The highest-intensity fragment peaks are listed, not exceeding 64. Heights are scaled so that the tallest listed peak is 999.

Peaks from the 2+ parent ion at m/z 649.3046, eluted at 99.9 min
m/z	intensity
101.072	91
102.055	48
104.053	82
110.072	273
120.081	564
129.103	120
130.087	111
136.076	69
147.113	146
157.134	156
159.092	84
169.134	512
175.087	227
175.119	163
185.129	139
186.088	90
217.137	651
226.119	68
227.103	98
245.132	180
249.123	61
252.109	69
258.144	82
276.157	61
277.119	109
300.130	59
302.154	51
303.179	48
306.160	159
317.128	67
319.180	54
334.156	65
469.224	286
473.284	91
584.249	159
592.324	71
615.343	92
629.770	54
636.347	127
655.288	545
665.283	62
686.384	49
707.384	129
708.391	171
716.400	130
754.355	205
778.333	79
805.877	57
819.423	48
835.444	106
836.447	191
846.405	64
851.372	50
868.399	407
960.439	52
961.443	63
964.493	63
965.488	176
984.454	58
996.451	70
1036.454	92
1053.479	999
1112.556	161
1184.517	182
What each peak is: imm. Q (101.072); imm. M (104.053); imm. Y (136.076); y1 (175.119); int GQ (186.088); a2 (217.137); b2 (245.132); int GQN (300.130); b3 (302.154); y2 (306.160); int MGQ (317.128); y3 (469.224); y4 (584.249); y5 (655.288); y6 (754.355); y7-NH3 (851.372); y7 (868.399); y8 (996.451); y9-NH3 (1036.454); y9 (1053.479); y10 (1184.517)
Best candidate: IMGQNVADYMR - 99%
Modified residues: none
Matched intensity: 47%
Observed mass: 1296.595 Da
Peptide ends: one end was not made by the enzyme

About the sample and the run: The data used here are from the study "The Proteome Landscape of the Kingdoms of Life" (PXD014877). The sample: organism: Gallus gallus; fraction: high-pH fraction 7. Enzymatic digestion was performed using trypsin. For these measurements the instrument was Q Exactive and fragmentation was done by HCD.